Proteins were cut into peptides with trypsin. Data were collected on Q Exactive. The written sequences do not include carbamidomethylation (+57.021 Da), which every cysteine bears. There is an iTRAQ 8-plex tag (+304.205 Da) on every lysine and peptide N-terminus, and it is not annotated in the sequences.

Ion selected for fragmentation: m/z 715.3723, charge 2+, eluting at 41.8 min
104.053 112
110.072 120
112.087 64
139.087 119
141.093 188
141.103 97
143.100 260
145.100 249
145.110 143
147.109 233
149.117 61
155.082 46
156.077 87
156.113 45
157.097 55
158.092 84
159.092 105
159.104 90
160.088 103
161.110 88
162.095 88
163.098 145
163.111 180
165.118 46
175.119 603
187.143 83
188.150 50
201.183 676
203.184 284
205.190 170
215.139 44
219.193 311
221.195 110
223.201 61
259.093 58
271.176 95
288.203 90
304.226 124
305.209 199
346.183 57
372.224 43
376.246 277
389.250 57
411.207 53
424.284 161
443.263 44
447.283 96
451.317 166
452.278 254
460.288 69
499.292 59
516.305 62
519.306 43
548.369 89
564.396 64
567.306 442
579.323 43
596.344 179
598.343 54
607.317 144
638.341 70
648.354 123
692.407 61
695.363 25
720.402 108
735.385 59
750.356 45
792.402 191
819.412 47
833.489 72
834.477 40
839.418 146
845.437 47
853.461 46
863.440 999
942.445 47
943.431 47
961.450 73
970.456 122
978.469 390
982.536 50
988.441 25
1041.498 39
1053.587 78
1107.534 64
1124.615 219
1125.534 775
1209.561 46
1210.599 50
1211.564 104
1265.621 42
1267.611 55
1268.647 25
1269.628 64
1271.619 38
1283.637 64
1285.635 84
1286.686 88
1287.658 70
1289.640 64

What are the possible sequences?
{"FDAGSGMATIR": "secure"}

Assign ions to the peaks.
mz,ion
104.053,M immonium
112.087,R-NH3 immonium
158.092,y1-NH3
175.119,y1
271.176,y2-NH3
288.203,y2
372.224,y3-NH3
389.250,y3
424.284,a1
443.263,y4-NH3
452.278,b1
460.288,y4
567.306,b2
638.341,b3
648.354,y6
695.363,b4
735.385,y7
792.402,y8
839.418,b6
845.437,y9-H2O
863.440,y9
961.450,y10-NH3
970.456,b7
978.469,y10
1041.498,b8

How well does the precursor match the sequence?
The calculated m/z equals 715.3742; accordingly, the error equals -2.6 ppm.

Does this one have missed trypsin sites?
Count: 0.

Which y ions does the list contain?
y1, y2, y3, y4, y6, y7, y8, y9 and y10.

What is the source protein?
Basement membrane-specific heparan sulfate proteoglycan core protein (HSPG2, P98160), residues 3737 to 3747.